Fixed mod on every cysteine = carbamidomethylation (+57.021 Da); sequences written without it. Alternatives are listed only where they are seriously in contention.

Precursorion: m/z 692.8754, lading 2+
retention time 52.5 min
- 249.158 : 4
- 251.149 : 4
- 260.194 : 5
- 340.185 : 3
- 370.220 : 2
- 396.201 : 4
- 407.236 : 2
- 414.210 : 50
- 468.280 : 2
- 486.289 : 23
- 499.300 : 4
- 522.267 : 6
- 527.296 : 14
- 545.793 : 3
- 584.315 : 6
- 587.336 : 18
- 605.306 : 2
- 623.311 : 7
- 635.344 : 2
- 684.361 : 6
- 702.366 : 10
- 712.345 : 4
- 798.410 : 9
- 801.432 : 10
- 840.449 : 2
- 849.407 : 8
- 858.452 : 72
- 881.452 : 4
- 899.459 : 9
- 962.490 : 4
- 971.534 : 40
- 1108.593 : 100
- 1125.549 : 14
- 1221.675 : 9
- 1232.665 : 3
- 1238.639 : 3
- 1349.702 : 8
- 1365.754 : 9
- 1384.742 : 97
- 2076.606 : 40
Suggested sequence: YIHIGVDTPELK
Estimated confidence: secure
Runners-up: none close
Modifications: none; Elemental formula: C64H101N15O19; Theoretical neutral mass: 1383.7398 Da; Precursor error: -2.6 ppm; Bonds covered: 10 of 11; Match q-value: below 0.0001; Observed mass: 1383.736 Da
Peak assignments:
1108.59 → y10
1384.74 → p
858.45 → y8
414.21 → b3
971.53 → y9
486.29 → y4
587.34 → y5
1125.55 → b10
527.30 → b4
702.37 → y6
801.43 → y7
1221.68 → y11
899.46 → b8
798.41 → b7
684.36 → p-NH3²⁺
584.32 → b5
260.19 → y2
396.20 → b3-H2O
249.16 → a2
251.15 → internal IH
499.30 → a4
881.45 → b8-H2O
340.19 → internal PEL
1238.64 → b11
545.79 → y10-H2O²⁺
407.24 → internal HIGV
468.28 → y4-H2O
840.45 → y8-H2O

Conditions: The proteins underwent trypsin digestion. Instrument for these spectra: timsTOF Pro.